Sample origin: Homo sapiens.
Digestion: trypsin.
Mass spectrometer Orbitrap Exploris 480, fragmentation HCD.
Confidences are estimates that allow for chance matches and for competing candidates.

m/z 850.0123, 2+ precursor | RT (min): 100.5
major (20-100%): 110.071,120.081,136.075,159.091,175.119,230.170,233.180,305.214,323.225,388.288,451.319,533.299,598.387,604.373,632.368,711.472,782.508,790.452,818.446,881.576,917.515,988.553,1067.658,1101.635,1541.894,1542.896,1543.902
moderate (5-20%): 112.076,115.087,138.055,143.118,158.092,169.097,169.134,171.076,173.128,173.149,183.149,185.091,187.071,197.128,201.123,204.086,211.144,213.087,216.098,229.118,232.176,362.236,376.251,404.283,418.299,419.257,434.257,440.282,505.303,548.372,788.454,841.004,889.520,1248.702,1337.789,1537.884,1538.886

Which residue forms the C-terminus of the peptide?
Lysine, symbol K.

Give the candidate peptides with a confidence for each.
[TMTpro]-GGNVWVALFK[TMTpro] - 99%

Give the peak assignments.
120.08 imm F | 159.09 imm W | 305.21 cleaved tag | 362.24 b1 | 419.26 b2 | 451.32 y1 | 505.30 a3 | 533.30 b3 | 598.39 y2 | 604.37 a4 | 632.37 b4 | 711.47 y3 | 782.51 y4 | 790.45 a5 | 818.45 b5 | 841.00 prec-H2O²⁺ | 881.58 y5 | 889.52 a6 | 917.52 b6 | 988.55 b7 | 1067.66 y6 | 1101.64 b8 | 1248.70 b9 | 1337.79 y9

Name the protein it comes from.
Collagen alpha-1(VIII) chain (COL8A1, P27658), residues 671 to 680.

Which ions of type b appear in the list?
b1, b2, b3, b4, b5, b6, b7, b8 and b9.